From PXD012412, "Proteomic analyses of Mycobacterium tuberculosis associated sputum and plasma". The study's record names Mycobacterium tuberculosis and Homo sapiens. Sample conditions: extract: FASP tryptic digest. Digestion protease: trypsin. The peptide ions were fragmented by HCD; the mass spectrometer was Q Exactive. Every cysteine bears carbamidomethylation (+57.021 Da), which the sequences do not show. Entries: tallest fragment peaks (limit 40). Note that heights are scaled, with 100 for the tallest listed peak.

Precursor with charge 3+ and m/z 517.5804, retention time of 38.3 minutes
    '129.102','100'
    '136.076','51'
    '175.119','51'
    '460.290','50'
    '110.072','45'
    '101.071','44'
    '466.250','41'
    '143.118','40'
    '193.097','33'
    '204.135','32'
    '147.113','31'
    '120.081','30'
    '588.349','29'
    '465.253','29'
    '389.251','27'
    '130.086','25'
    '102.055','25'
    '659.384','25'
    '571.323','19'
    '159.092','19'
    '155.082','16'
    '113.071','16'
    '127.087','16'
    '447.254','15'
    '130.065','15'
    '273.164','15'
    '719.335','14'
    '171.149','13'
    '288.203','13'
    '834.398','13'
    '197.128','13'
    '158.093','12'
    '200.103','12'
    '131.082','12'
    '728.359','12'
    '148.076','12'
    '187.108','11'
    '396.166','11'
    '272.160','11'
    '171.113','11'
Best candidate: EFHM[Oxidation]TTEAQATIR (prob. 99%)
Mass error: -0.1 ppm
Intensity explained: 38%
Cleavages seen: 6 of 12
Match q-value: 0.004
Protein match: BPI fold-containing family B member 1 (BPIFB1, Q8TDL5)
Protein's organism: Homo sapiens
Precursor neutral mass: 1549.719 Da
Specificity: one end was not made by the enzyme
Assignments: y1 (175.119), y2 (288.203), y3 (389.251), y4 (460.290), y5 (588.349), y6 (659.384), y1-NH3 (158.093), y5-NH3 (571.323), b3-H2O (396.166), a1 (102.055), Imm-Q (101.071), Imm-H (110.072), Imm-F (120.081)